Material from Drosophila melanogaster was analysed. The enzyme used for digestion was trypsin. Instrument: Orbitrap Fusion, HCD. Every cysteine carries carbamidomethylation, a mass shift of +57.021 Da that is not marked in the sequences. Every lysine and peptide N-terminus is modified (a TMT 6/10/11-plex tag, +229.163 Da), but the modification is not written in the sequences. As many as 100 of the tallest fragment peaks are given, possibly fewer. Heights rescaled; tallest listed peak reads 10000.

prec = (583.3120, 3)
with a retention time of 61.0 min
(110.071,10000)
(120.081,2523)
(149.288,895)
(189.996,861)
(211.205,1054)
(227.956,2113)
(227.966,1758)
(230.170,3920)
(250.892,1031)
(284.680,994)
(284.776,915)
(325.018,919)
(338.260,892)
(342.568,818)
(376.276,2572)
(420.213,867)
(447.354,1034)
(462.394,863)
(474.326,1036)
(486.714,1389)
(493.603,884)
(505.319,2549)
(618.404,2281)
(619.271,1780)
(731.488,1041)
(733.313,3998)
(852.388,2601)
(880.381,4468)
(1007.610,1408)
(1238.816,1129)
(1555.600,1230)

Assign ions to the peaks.
376.276 (y1 +K), 505.319 (y2 +E), 618.404 (y3 +L), 731.488 (y4 +I), 619.271 (b3 +NCD), 733.313 (b4 +N), 880.381 (b5 +F), 852.388 (a5), 110.071 (Imm-H), 120.081 (Imm-F), 230.170 (whole tag)

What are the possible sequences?
#1 NCDNFHILEK | 99%

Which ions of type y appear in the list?
y1, y2, y3 and y4.

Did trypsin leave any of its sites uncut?
It has none.

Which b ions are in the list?
b3, b4 and b5.

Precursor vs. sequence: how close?
The mass error is +0.7 ppm, as the calculated m/z is 583.3116.